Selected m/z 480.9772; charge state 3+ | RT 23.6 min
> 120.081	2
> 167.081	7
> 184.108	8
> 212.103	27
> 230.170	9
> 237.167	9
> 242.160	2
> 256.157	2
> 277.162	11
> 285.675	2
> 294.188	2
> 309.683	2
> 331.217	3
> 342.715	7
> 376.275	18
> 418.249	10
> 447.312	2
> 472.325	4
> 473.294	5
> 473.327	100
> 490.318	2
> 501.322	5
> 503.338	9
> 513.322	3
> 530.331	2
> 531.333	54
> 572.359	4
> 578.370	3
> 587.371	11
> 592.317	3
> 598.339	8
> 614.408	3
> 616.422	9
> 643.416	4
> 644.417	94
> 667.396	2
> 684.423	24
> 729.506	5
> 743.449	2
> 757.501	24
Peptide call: [+229.1629]-TSLLIPNPK[+229.1629]
How sure: 99%
Runners-up: n/a
Calculated monoisotopic mass: 1439.9117 Da; Error: -1.4 ppm; Matched intensity: 85%; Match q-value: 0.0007; Order taken from the database: none
Peak identities: 184.108 [int PN-CO]; 212.103 [int PN]; 230.170 [cleaved tag]; 237.167 [y2²⁺]; 285.675 [y3-NH3²⁺]; 294.188 [y3²⁺]; 331.217 [b1]; 342.715 [y4²⁺]; 376.275 [y1]; 418.249 [b2]; 473.327 [y2]; 503.338 [a3]; 513.322 [b3-H2O]; 531.333 [b3]; 587.371 [y3]; 616.422 [a4]; 644.417 [b4]; 667.396 [y4-NH3]; 684.423 [y4]; 729.506 [a5]; 757.501 [b5]

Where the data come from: The origin of the sample is Thermochaetoides thermophila. Conditions of this sample: strain: CGMCC 3.17990; material: mycelium; medium: CCM medium; time: 3 days growth; temperature: 30, 50 and 55 °C mixed in one TMT set; fraction: 11. Digested with trypsin. Instrument: Q Exactive Plus (fragmentation by HCD).